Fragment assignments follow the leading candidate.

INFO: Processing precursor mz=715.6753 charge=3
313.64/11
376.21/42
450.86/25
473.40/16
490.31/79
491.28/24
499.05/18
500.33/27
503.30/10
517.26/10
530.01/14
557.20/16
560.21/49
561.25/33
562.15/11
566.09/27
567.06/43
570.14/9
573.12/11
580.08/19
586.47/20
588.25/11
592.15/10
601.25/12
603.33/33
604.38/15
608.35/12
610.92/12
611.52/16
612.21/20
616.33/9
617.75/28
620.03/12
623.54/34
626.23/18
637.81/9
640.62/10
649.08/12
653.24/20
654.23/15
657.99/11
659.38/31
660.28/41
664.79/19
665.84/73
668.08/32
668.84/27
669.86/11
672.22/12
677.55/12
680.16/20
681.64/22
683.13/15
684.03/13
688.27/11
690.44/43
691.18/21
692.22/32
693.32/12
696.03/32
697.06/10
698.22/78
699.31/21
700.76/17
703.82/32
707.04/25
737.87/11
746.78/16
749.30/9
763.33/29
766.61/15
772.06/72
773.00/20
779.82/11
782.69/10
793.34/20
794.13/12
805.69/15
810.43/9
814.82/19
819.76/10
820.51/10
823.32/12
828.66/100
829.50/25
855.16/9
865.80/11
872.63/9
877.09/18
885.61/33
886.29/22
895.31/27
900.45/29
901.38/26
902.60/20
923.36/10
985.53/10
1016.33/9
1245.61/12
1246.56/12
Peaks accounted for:
376.21 y1 +K[TMT6plex]
490.31 y2 +N
603.33 y3 +L
766.61 y4 +Y
895.31 y5 +E
865.80 y13^2
623.54 y14^3 +H
1016.33 b9
690.44 b12^2 +AYE
772.06 b13^2 +Y
828.66 b14^2 +L
885.61 b15^2 +N
491.28 y2 M+1
604.38 y3 M+1
ID: NYHSGNDVEAYEYLNK[TMT6plex], 99%
PTMs: a TMT 6/10/11-plex tag on K16; Error: +1.3 ppm; Explained intensity: 25%; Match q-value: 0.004; Measured neutral mass: 2144.004 Da; Stretches of unproven order: N1-Y2, S4-E9, A10-Y11

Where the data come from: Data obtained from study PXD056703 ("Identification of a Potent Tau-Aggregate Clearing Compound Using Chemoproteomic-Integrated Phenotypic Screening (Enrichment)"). Sample species: Homo sapiens. The protease here was trypsin. Setup: Orbitrap Fusion Lumos, CID. Fragment m/z values are accurate only to about 0.5.